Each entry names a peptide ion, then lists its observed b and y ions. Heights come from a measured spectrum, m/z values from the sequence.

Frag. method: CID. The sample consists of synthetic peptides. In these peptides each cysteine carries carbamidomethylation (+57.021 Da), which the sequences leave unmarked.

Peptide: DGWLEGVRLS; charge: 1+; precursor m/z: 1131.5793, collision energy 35
359.135,4 b3;
375.235,2 y3;
472.219,3 b4;
474.303,4 y4;
531.325,92 y5;
601.262,5 b5;
658.283,8 b6;
660.367,7 y6;
757.352,12 b7;
773.452,12 y7;
913.453,110 b8;
959.531,24 y8;
1016.552,1000 y9;
1026.537,129 b9

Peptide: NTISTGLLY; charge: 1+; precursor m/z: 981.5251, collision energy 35
295.165,14 y2;
329.182,18 b3;
408.249,23 y3;
416.214,10 b4;
465.271,4 y4;
517.262,14 b5;
566.318,114 y5;
574.283,58 b6;
653.350,239 y6;
687.367,364 b7;
766.435,96 y7;
800.451,1000 b8;
867.482,16 y8

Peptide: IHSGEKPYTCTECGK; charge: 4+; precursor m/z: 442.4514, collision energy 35
126.079,1 b2^2+;
147.113,15 y1;
182.586,12 y3^2+;
204.134,48 y2;
218.119,4 b6^3+;
247.107,54 y4^2+;
250.470,18 b7^3+;
251.150,199 b2;
262.627,8 b5^2+;
297.631,282 y5^2+;
304.824,16 b8^3+;
326.674,56 b6^2+;
338.507,215 b9^3+;
364.165,812 y3;
391.850,370 b10^3+;
395.204,602 b4;
415.186,245 y10^3+;
425.533,594 b11^3+;
428.170,94 y7^2+;
456.732,218 b8^2+;
458.201,32 y11^3+;
468.547,317 b12^3+;
477.208,53 y12^3+;
493.208,894 y4;
506.218,63 y13^3+;
507.256,446 b9^2+;
524.246,59 b5;
558.228,62 y9^2+;
587.271,704 b10^2+;
594.255,1000 y5;
622.276,32 y10^2+;
637.795,317 b11^2+;
652.341,33 b6;
686.797,7 y11^2+;
702.317,41 b12^2+;
715.308,2 y12^2+;
749.394,2 b7;
754.286,58 y6;
782.332,3 b13^2+;
912.457,6 b8;
1274.583,2 b11

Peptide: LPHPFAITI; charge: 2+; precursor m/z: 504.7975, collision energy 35
211.144,12 b2;
233.150,510 y2;
296.666,1 b5^2+;
332.184,4 b6^2+;
346.234,42 y3;
348.203,65 b3;
388.726,19 b7^2+;
417.271,44 y4;
439.250,499 b8^2+;
445.256,5 b4;
448.255,32 y8^2+;
564.339,5 y5;
592.324,73 b5;
661.392,60 y6;
663.361,119 b6;
776.445,1000 b7;
798.451,9 y7;
877.493,503 b8;
895.504,16 y8

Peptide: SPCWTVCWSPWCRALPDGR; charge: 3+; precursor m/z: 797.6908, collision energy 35
232.140,117 y2;
279.156,1 y5^2+;
345.123,50 b3;
347.167,51 y3;
392.725,11 y7^2+;
444.220,96 y4;
472.740,21 y8^2+;
531.202,71 b4;
557.304,23 y5;
565.780,20 y9^2+;
614.306,557 y10^2+;
628.341,30 y6;
632.250,66 b5;
657.822,416 y11^2+;
731.318,141 b6;
750.862,318 y12^2+;
784.442,25 y7;
830.877,722 y13^2+;
880.411,561 y14^2+;
882.366,34 b13^2+;
891.349,32 b7;
917.884,44 b14^2+;
930.935,1000 y15^2+;
944.473,34 y8;
974.426,182 b15^2+;
1023.975,751 y16^2+;
1077.428,47 b8;
1080.466,332 b17^2+;
1103.990,429 y17^2+;
1108.977,26 b18^2+;
1130.552,9 y9;
1152.517,15 y18^2+;
1164.460,69 b9;
1227.605,10 y10;
1261.513,5 b10;
1447.592,11 b11;
1607.623,2 b12;
1763.724,2 b13;
1834.761,1 b14

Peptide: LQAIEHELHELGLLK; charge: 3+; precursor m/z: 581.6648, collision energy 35
187.144,1 y3^2+;
242.150,113 b2;
260.197,7 y2;
272.197,1 y5^2+;
313.187,46 b3;
373.281,3 y3;
405.248,31 y7^2+;
411.211,6 b7^2+;
426.271,20 b4;
430.302,12 y4;
461.790,58 y8^2+;
526.311,13 y9^2+;
536.283,32 b9^2+;
543.386,39 y5;
555.314,12 b5;
594.840,47 y10^2+;
600.804,14 b10^2+;
657.346,13 b11^2+;
659.362,57 y11^2+;
672.429,35 y6;
685.857,39 b12^2+;
692.373,20 b6;
715.904,235 y12^2+;
742.399,46 b13^2+;
751.422,1000 y13^2+;
798.941,38 b14^2+;
809.488,31 y7;
815.452,93 y14^2+;
821.415,33 b7;
922.572,17 y8;
934.499,13 b8;
1051.615,10 y9;
1071.558,1 b9;
1188.674,3 y10;
1200.601,1 b10;
1313.685,1 b11;
1317.716,2 y11;
1370.706,1 b12;
1483.790,1 b13

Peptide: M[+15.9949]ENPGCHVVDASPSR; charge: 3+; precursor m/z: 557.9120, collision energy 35
175.119,7 y1;
180.106,7 y3^2+;
259.140,125 y5^2+;
262.151,9 y2;
277.085,196 b2;
316.654,7 y6^2+;
359.204,123 y3;
366.188,11 y7^2+;
391.128,215 b3;
415.722,11 y8^2+;
421.650,130 b7^2+;
446.236,138 y4;
471.184,332 b8^2+;
484.251,86 y9^2+;
517.273,219 y5;
520.718,289 b9^2+;
545.202,25 b5;
564.267,23 y10^2+;
578.232,131 b10^2+;
592.777,112 y11^2+;
613.750,104 b11^2+;
632.300,497 y6;
641.304,1000 y12^2+;
657.266,72 b12^2+;
698.325,933 y13^2+;
705.233,31 b6;
731.368,351 y7;
749.308,12 b14^2+;
762.847,109 y14^2+;
830.437,56 y8;
842.292,33 b7;
941.360,20 b8;
967.496,23 y9;
1040.429,6 b9;
1127.526,2 y10;
1155.456,1 b10;
1184.548,2 y11;
1226.493,1 b11;
1313.525,1 b12

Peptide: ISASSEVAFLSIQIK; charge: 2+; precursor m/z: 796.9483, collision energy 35
260.197,72 y2;
272.160,15 b3;
359.193,20 b4;
388.255,176 y3;
446.225,27 b5;
460.284,4 y8^2+;
501.340,519 y4;
574.340,17 y10^2+;
575.267,66 b6;
588.372,1000 y5;
661.372,45 y12^2+;
674.336,181 b7;
696.890,61 y13^2+;
701.456,508 y6;
745.373,241 b8;
848.524,709 y7;
892.441,265 b9;
919.561,766 y8;
1005.525,401 b10;
1018.630,384 y9;
1092.557,166 b11;
1147.672,169 y10;
1205.641,73 b12;
1234.704,115 y11;
1321.736,53 y12;
1333.700,82 b13;
1392.773,19 y13;
1446.784,191 b14;
1479.805,10 y14

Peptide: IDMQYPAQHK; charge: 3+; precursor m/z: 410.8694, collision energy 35
142.589,1 y2^2+;
147.113,14 y1;
229.118,144 b2;
242.137,4 y4^2+;
284.172,7 y2;
290.664,70 y5^2+;
360.159,12 b3;
372.195,51 y6^2+;
412.230,1 y3;
436.225,38 y7^2+;
483.267,99 y4;
488.217,56 b4;
501.745,493 y8^2+;
542.748,16 b9^2+;
559.258,1000 y9^2+;
580.320,130 y5;
651.281,19 b5;
743.383,50 y6;
748.333,2 b6;
819.371,1 b7;
871.442,6 y7;
947.429,1 b8

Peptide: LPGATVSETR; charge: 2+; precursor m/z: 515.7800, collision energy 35
175.119,8 y1;
211.144,31 b2;
268.166,17 b3;
276.167,212 y2;
296.158,2 y5^2+;
339.203,53 b4;
346.682,2 y6^2+;
382.201,1 y7^2+;
405.209,13 y3;
410.712,1 y8^2+;
440.250,24 b5;
459.238,1000 y9^2+;
492.241,121 y4;
539.319,25 b6;
591.310,85 y5;
626.351,6 b7;
692.357,186 y6;
755.393,116 b8;
763.394,32 y7;
820.416,256 y8;
856.441,6 b9;
917.469,42 y9

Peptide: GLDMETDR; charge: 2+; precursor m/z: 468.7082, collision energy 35
171.113,202 b2;
175.119,21 y1;
260.622,1 y4^2+;
286.140,239 b3;
290.146,54 y2;
326.142,7 y5^2+;
383.655,149 y6^2+;
391.194,286 y3;
417.180,119 b4;
440.197,20 y7^2+;
520.236,464 y4;
546.223,163 b5;
647.271,35 b6;
651.277,365 y5;
762.297,19 b7;
766.304,1000 y6